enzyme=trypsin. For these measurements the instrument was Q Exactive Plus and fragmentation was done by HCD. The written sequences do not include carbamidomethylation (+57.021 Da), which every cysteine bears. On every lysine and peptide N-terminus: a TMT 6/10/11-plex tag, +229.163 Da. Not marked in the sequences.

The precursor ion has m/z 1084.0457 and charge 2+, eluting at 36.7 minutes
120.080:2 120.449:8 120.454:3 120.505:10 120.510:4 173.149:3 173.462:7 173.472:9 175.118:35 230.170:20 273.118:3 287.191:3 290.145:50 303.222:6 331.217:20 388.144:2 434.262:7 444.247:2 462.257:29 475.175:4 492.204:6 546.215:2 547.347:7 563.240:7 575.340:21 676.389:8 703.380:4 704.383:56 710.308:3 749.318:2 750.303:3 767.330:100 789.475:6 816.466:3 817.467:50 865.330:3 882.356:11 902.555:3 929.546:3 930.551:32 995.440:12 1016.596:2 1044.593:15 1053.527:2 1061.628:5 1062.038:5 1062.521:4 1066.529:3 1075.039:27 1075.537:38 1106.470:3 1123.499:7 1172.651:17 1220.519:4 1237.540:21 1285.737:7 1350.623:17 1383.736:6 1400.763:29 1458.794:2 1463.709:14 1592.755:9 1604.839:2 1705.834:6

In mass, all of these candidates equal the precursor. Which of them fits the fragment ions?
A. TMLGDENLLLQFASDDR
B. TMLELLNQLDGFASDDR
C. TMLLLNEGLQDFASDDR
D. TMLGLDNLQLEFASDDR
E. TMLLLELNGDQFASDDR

Option: B; peptide: TMLELLNQLDGFASDDR.

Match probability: 99%
Peak labels: [(175.12, "y1+"), (290.15, "y2+"), (492.20, "y4+"), (563.24, "y5+"), (710.31, "y6+"), (767.33, "y7+"), (882.36, "y8+"), (995.44, "y9+"), (1123.50, "y10+"), (1237.54, "y11+"), (1350.62, "y12+"), (1463.71, "y13+"), (1592.76, "y14+"), (1705.83, "y15+"), (331.22, "b1+"), (462.26, "b2+"), (575.34, "b3+"), (704.38, "b4+"), (817.47, "b5+"), (930.55, "b6+"), (1044.59, "b7+"), (1172.65, "b8+"), (1285.74, "b9+"), (1400.76, "b10+"), (1604.84, "b12+"), (273.12, "y2-NH3+"), (388.14, "y3-NH3+"), (475.18, "y4-NH3+"), (546.22, "y5-NH3+"), (749.32, "y7-H2O+"), (750.30, "y7-NH3+"), (865.33, "y8-NH3+"), (1106.47, "y10-NH3+"), (1220.52, "y11-NH3+"), (444.25, "b2-H2O+"), (1383.74, "b10-NH3+"), (303.22, "a1+"), (434.26, "a2+"), (547.35, "a3+"), (676.39, "a4+"), (789.48, "a5+"), (902.56, "a6+"), (1016.60, "a7+"), (1075.04, "precursor-H2O++"), (1075.54, "precursor-NH3++"), (120.08, "immonium F"), (230.17, "tag ion")]